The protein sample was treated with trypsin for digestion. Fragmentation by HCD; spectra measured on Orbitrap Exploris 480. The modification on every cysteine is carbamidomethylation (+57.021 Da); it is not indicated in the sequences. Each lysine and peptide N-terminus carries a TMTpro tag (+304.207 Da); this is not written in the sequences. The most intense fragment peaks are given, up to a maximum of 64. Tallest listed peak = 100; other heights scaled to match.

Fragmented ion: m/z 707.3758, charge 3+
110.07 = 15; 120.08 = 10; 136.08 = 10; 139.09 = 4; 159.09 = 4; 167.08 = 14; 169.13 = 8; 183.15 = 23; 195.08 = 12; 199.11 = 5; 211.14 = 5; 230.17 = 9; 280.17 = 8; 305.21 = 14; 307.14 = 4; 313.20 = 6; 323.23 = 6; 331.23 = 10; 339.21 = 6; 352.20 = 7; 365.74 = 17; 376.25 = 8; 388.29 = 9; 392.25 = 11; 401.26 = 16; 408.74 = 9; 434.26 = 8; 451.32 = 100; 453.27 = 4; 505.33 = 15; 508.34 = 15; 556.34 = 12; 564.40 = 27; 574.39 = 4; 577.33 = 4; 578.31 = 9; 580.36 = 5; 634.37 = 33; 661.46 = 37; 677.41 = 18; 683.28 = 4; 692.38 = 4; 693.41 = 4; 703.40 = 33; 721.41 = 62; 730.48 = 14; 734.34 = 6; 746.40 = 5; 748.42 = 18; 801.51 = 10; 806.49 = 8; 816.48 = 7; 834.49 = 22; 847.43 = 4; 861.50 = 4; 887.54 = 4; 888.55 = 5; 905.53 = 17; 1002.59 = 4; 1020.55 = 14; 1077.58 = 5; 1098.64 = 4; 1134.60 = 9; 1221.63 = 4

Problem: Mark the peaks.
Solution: 451.32 (y(1)); 564.40 (y(2)); 661.46 (y(3)); 331.23 (y(3)^2); 392.25 (b(1)); 505.33 (b(2)); 634.37 (b(3)); 721.41 (b(4)); 834.49 (b(5)); 905.53 (b(6)); 1020.55 (b(7)); 1077.58 (b(8)); 1134.60 (b(9)); 1221.63 (b(10)); 730.48 (y(4)-H3PO4); 365.74 (y(4)-H3PO4^2); 801.51 (y(5)-H3PO4); 401.26 (y(5)-H3PO4^2); 888.55 (y(6)-H3PO4); 1002.59 (y(8)-H3PO4); 703.40 (b(4)-H2O); 816.48 (b(5)-H2O); 693.41 (a(4)); 806.49 (a(5)); 183.15 (int(PI-CO)); 211.14 (int(PI)); 305.21 (cleaved tag)

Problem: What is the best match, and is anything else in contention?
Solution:
* SLESLADGGSAS[+79.9663]PIK	0.99

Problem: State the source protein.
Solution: Fanconi anemia group E protein (FANCE, Q9HB96), residues 238 to 252.

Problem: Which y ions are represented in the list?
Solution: y1, y2 and y3.

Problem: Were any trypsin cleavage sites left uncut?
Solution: Missed sites: 0.

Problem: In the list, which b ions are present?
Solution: b1, b2, b3, b4, b5, b6, b7, b8, b9 and b10.